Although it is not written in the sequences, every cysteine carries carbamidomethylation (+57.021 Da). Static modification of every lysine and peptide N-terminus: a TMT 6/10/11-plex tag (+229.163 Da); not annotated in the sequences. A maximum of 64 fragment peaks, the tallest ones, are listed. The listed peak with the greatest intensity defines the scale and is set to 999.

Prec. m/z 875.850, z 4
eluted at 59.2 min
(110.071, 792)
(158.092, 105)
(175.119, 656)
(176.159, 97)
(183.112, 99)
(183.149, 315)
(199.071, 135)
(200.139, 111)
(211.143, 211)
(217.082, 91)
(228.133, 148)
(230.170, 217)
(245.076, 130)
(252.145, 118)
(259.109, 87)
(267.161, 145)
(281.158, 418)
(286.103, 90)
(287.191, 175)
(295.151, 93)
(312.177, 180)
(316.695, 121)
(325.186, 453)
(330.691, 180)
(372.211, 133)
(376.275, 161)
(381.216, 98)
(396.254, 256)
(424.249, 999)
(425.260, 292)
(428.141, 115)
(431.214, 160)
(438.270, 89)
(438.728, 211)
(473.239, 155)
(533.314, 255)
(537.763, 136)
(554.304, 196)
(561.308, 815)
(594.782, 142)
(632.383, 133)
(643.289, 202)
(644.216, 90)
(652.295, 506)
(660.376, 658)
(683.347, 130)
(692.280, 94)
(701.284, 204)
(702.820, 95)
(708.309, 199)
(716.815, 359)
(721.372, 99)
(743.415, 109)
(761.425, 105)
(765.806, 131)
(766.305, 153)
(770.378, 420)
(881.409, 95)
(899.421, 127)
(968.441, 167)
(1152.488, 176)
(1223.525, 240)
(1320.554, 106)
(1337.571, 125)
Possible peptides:
1. GHHVTDS(ph)ENDEPLNLNAS(ph)DS(ph)ESEELHR - 0.98
PTMs: phosphorylation on S7, phosphorylation on S18 and phosphorylation on S20 | Formula: C130[13C]4H210N40[15N]O63P3 | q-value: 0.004 | Protein match: Protein IWS1 homolog (IWS1, Q96ST2) | Taxon: Homo sapiens | Residues the ladder does not order: S7-D10, P12-S20
Fragment matches: b2 at 424.249, b3 at 561.308, imm(H) at 110.071, b4 at 660.376, y1 at 175.119, b10-H3PO4^2 at 652.295, internal PLN at 325.186, y6 at 770.378, b3^2 at 281.158, b11-H3PO4^2 at 716.815, internal PL-CO at 183.149, y3 at 425.260, a2 at 396.254, a3 at 533.314, intact tag at 230.170, b6^2 at 438.728, internal PL at 211.143, b10^2 at 701.284, y4 at 554.304, b4^2 at 330.691, y2 at 312.177, b1 at 287.191, y8-H3PO4 at 968.441, b7-H3PO4^2 at 473.239, b11^2 isotope at 766.305, internal LN at 228.133, b9-H3PO4^2 at 594.782, b8-H3PO4^2 at 537.763, internal TD-H2O at 199.071, b5-H2O^2 at 372.211, a4 at 632.383, b11^2 at 765.806, y5 at 683.347, internal DE at 245.076, y7 at 899.421, internal LN-CO at 200.139, b5-H2O at 743.415, b5 at 761.425, y1-NH3 at 158.092, b5^2 at 381.216, y7-H2O at 881.409, b10-H2O^2 at 692.280, y2-NH3 at 295.151, internal TD at 217.082, internal PLNL at 438.270

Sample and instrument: Species sampled: Homo sapiens. The sample: strain: KKU-100; material: biliary tract cancer cells; extract: IMAC phosphopeptide enrichment. Cleavage enzyme: trypsin. Acquisition instrument: Q Exactive.